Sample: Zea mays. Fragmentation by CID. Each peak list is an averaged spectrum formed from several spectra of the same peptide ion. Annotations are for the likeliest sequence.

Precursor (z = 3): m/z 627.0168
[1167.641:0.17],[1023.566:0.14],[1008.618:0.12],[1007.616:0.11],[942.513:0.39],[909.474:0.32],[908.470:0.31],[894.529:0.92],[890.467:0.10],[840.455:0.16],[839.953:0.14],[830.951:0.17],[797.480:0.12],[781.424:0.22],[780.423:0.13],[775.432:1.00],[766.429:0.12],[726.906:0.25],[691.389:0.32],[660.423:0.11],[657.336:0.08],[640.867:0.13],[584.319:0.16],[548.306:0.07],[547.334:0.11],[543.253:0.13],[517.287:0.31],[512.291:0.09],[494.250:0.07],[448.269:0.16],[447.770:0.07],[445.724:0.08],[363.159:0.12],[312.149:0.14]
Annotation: y4 at 448.269; y5 +V at 547.334; y6 +L at 660.423; y7 +H at 797.480; y8 +P at 894.529; y8^2 at 447.770; y9 +I at 1007.616; y10 +C[Carbamidomethyl] at 1167.641; y10^2 at 584.319; y11^2 +L at 640.867; y12^2 +T at 691.389; y13^2 +A at 726.906; y14^2 +P at 775.432; y14^3 at 517.287; y15^2 +E at 839.953; y16^2 +T at 890.467; y14-H2O^2 at 766.429; y15-H2O^2 at 830.951; b3-H2O at 312.149; int PATLC[Carbamidomethyl] at 543.253; int PHLVT at 548.306; y15^2+i at 840.455; y9+i at 1008.618
Sequences that fit: {"VTEPATLC[Carbamidomethyl]IPHLVTSLK": 0.99}
Modified residues: carbamidomethylation on C8; Calculated monoisotopic mass: 1878.0285 Da; Bond coverage: 13 of 16